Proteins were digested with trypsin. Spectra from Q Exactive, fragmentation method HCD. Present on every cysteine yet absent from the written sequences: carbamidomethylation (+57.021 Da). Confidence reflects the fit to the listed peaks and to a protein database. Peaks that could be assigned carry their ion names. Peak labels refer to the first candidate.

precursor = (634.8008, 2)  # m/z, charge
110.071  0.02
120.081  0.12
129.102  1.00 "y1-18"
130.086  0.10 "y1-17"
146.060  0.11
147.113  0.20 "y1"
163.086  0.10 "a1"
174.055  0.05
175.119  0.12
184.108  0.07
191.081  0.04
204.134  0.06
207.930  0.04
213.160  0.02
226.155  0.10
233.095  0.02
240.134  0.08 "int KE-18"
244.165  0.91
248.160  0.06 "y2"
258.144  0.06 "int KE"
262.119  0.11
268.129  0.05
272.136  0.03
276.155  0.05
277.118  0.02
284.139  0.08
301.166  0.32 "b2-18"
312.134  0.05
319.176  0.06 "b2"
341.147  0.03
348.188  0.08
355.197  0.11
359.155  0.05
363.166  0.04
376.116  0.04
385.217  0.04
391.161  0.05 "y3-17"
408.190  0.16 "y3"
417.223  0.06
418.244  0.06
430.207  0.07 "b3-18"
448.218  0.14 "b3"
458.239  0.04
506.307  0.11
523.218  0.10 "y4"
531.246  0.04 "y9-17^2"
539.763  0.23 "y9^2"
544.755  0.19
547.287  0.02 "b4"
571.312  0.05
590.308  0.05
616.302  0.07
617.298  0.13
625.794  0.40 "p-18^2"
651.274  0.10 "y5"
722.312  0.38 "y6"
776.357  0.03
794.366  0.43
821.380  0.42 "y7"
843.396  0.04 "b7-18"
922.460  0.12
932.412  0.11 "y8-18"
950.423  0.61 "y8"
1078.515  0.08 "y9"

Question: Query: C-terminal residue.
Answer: Residue: lysine (K).

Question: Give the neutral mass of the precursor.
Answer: Take the m/z, subtract 1.00728, multiply what remains by 2, and you get 1267.587 Da.

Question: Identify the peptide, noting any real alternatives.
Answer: {"W(+3.99)KEVAQDCTK": 0.90}

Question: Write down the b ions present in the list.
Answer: b2, b3 and b4.

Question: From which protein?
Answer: Mitochondrial import receptor subunit TOM70 (TOMM70, O94826), residues 169 to 178.